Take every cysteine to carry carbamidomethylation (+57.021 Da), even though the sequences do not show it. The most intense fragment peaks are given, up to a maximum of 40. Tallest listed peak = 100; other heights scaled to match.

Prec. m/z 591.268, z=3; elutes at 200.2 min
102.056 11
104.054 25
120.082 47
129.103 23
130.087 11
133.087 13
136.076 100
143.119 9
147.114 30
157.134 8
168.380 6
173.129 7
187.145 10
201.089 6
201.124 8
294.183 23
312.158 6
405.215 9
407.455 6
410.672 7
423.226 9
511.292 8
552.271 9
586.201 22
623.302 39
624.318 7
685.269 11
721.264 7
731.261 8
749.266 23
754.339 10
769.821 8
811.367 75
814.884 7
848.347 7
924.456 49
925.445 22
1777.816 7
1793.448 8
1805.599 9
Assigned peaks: E immonium at 102.06, M immonium at 104.05, F immonium at 120.08, y1-H2O at 129.10, y1-NH3 at 130.09, Y immonium at 136.08, y1 at 147.11, internal AE at 201.09, y2 at 294.18, y5^2 at 312.16, y3-H2O at 405.22, y3 at 423.23, y4 at 552.27, b5 at 586.20, y5 at 623.30, b6-CH4SO at 685.27, b6-H2O at 731.26, b6 at 749.27, y6 at 754.34, y7 at 811.37, b7 at 848.35, y8 at 924.46
First choice: YGM(+15.99)SMYVLGMAEEFK
Probability: 0.55
Lower-ranked matches: YGMSM(+15.99)YVLGMAEEFK - 0.45
The fragments leave the site open.
Protein match: Hydroxysteroid dehydrogenase-like protein 2 (HSDL2, Q6YN16)

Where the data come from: Taxonomy: Homo sapiens. Protein digestion was performed with trypsin. Which fragmentation method? HCD.